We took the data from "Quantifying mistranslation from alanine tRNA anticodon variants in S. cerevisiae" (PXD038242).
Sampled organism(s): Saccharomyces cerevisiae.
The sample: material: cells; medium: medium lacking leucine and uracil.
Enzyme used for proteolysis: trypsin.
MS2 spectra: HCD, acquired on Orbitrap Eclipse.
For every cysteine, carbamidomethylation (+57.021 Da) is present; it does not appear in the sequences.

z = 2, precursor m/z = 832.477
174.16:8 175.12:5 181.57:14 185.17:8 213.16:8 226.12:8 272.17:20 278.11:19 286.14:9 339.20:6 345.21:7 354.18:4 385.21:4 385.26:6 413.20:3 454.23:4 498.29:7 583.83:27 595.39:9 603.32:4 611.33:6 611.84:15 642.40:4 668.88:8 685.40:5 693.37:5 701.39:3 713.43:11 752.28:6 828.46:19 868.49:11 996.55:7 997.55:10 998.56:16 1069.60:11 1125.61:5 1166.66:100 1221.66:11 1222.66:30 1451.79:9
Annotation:
175.12 → y1 +R
272.17 → y2 +P
385.26 → y3 +L
642.40 → y5 +SK(ac)
713.43 → y6 +A
828.46 → y7 +D
998.56 → y8 +K(ac)
1069.60 → y9 +A
1166.66 → y10 +P
583.83 → y10^2
668.88 → y11^2 +K(ac)
1451.79 → y12 +D
213.16 → b2 +LV
498.29 → b4 +DK(ac)
185.17 → a2
286.14 → int DK(ac)
339.20 → int K(ac)PA
385.21 → int VDK(ac)
454.23 → int DK(ac)PA
Assignment: LVDK(ac)PAK(ac)DASK(ac)LPR
How sure: 90%
Other candidates: none close
PTMs: acetylation on K4, acetylation on K7 and acetylation on K11 | Chemical formula: C74H126N20O23 | Share of listed intensity explained: 60% | Bonds covered: 11 of 13 | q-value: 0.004 | Taxon: Saccharomyces cerevisiae | Neutral mass: 1662.939 Da | Order not fixed by the main ion series: L1-V2, S10-K11